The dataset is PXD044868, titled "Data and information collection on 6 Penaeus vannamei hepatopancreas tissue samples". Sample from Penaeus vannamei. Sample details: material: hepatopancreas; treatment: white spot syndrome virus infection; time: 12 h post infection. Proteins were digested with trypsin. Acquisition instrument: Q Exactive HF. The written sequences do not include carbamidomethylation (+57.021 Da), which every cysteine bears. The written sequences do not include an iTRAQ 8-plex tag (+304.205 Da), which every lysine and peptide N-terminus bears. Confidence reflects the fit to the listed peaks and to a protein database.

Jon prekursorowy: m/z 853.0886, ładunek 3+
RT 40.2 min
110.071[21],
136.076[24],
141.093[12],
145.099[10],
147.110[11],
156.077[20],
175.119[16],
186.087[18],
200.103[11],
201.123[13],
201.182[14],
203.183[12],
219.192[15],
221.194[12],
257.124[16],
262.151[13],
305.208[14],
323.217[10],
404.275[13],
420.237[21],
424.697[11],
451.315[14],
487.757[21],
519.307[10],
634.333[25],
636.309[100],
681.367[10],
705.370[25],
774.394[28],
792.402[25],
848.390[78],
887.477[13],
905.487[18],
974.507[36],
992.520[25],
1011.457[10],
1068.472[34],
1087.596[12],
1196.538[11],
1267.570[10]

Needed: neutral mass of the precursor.
The neutral mass is 2556.244 Da, from (m/z − 1.00728) × 3.

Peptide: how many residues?
Length: 22 residues.

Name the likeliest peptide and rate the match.
* DVDASLSLGQAQGYPDGPGYSR (confidence 0.99)

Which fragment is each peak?
136.076 [immonium Y], 175.119 [y1], 186.087 [int GQ], 200.103 [int QA], 201.123 [int SL], 257.124 [int GQA], 262.151 [y2], 420.237 [b1], 424.697 [y8++], 519.307 [b2], 634.333 [b3], 636.309 [y6], 705.370 [b4], 774.394 [b5-H2O], 792.402 [b5], 848.390 [y8], 887.477 [b6-H2O], 905.487 [b6], 974.507 [b7-H2O], 992.520 [b7], 1011.457 [y9], 1068.472 [y10], 1087.596 [b8-H2O], 1196.538 [y11], 1267.570 [y12]

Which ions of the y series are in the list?
y1, y2, y6, y8, y9, y10, y11 and y12.

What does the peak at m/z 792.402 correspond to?
m/z 792.402 is due to b5, that is, the first 5 residues (DVDAS), charge 1+.

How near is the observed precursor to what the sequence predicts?
The mass error is +1.6 ppm, as the calculated m/z is 853.0872.

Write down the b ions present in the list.
b1, b2, b3, b4, b5, b6 and b7.